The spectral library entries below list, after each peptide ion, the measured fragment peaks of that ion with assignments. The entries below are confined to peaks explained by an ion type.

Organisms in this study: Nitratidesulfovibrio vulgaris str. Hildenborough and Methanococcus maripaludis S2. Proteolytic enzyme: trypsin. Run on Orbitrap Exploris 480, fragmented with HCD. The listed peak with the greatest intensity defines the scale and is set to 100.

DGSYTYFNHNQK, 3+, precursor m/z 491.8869
110.072 Th, 7.8 imm(H)
120.081 Th, 11.1 imm(F)
129.103 Th, 100.0 y1-H2O
130.088 Th, 6.9 y1-NH3
136.076 Th, 73.5 imm(Y)
145.061 Th, 23.6 a2
147.114 Th, 10.3 y1
173.056 Th, 22.3 b2
232.094 Th, 5.9 a3
260.088 Th, 7.7 b3
389.216 Th, 10.8 y3
394.198 Th, 13.4 y6++
475.730 Th, 25.1 y7++
517.742 Th, 7.5 y8-NH3++
526.257 Th, 44.6 y8++
607.786 Th, 13.0 y9++
623.298 Th, 7.7 y5-NH3
640.320 Th, 17.7 y5
770.368 Th, 9.0 y6-NH3
787.389 Th, 29.4 y6
950.448 Th, 14.7 y7
1051.496 Th, 10.5 y8
Posterior probability: 99%